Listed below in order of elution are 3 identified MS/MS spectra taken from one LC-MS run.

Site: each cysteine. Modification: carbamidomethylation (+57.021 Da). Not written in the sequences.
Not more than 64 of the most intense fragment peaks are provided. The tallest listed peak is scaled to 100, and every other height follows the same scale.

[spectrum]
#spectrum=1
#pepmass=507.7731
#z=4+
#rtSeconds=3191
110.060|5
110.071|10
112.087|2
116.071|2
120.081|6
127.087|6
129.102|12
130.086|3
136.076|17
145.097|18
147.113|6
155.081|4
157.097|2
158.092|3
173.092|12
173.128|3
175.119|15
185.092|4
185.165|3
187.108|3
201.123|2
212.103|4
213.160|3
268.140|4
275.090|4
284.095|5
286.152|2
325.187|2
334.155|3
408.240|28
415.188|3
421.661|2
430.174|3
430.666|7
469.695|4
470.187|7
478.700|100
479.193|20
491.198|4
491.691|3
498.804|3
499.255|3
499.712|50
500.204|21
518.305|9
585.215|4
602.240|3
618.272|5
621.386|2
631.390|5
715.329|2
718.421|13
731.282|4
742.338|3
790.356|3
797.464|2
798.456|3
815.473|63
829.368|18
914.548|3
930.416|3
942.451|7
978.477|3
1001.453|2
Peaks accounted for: Imm-R-NH3 at 112.087 | a2 at 145.097 | b2-H2O at 155.081 | y1-NH3 at 158.092 | b2 at 173.092 | y1 at 175.119 | internal-PNL at 325.187 | y7^2 at 408.240 | y4 at 518.305 | y5 at 631.390 | y6 at 718.421 | b8 at 790.356 | y7-H2O at 797.464 | y7 at 815.473 | y8 at 914.548 | b10 at 1001.453
Best hit: ATSGTKEDPNLVPSITNKR
Est. probability: 99%
Lower-ranked matches: -
Mass error: -0.7 ppm | Bonds covered: 9 of 18 | From protein: Cytochrome c oxidase subunit 5B, mitochondrial (COX5B, P00428)

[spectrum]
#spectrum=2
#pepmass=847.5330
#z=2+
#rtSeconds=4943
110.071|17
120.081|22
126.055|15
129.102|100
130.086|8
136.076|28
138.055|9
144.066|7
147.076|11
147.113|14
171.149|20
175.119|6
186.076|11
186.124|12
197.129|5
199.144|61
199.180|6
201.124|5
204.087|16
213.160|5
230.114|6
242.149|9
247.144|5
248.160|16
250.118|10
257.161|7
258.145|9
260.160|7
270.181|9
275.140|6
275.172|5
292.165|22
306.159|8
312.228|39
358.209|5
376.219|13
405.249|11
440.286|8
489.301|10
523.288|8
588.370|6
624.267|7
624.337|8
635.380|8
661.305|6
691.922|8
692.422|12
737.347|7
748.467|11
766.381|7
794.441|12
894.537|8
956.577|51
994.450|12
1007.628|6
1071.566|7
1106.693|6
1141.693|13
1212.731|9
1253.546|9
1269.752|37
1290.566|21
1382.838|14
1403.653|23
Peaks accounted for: y1-H2O at 129.102 | y1-NH3 at 130.086 | y1 at 147.113 | a2 at 171.149 | b2 at 199.144 | internal-IGA at 242.149 | y2 at 248.160 | internal-AGK at 257.161 | b3 at 312.228 | y3-H2O at 358.209 | y3 at 376.219 | internal-VVLQ at 440.286 | y4 at 489.301 | y5 at 588.370 | y13^2 at 635.380 | y14^2 at 691.922 | y14^2 iso1 at 692.422 | y15^2 at 748.467 | y9 at 956.577 | b11 at 1007.628 | b12 at 1106.693 | y11 at 1141.693 | y12 at 1212.731 | y13 at 1269.752 | y14 at 1382.838
Best hit: VVIIGAGKPATVVLQTK
Est. probability: 99%
Lower-ranked matches: -
Mass error: +0.7 ppm | Bonds covered: 12 of 16 | From protein: Neutral alpha-glucosidase AB (GANAB, F1N6Y1)

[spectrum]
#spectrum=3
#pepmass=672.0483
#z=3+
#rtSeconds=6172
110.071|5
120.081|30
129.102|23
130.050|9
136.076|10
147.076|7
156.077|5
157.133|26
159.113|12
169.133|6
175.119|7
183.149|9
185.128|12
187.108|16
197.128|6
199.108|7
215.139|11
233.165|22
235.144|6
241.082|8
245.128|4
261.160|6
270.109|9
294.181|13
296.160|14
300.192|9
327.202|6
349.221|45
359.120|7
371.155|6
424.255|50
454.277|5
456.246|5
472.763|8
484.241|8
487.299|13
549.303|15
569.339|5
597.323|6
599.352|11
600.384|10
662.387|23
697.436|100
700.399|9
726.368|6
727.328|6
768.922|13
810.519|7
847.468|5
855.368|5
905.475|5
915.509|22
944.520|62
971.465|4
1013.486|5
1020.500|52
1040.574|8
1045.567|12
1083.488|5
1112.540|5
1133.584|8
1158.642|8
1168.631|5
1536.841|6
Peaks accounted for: y1-H2O at 129.102 | a2 at 157.133 | b2 at 185.128 | internal-PPV at 294.181 | y6^2 at 349.221 | internal-QDD at 359.120 | internal-PLSR at 454.277 | y4 at 487.299 | internal-PPVPSA at 549.303 | y5 at 600.384 | b7 at 662.387 | y6 at 697.436 | y14^2 at 768.922 | y7 at 810.519 | y17^2 at 915.509 | y9 at 1040.574 | y10 at 1168.631 | y14 at 1536.841
Best hit: ALPPVPSAIQDDIPLSRPK
Est. probability: 99%
Lower-ranked matches: -
Mass error: -1.4 ppm | Bonds covered: 9 of 18 | From protein: Transmembrane protein 237 (TMEM237, E1BN97)

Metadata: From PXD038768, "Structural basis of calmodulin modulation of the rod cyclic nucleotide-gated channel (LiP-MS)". The sample material stems from Bos taurus. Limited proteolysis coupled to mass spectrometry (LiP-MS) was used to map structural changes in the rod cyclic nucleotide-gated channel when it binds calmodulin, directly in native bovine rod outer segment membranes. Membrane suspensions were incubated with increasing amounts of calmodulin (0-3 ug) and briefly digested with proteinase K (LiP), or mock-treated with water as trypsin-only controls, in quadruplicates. Sample conditions: material: rod outer segment membranes. Protein digestion was performed with trypsin. The fragmentation method was HCD, and the measurements were made on Orbitrap Exploris 480.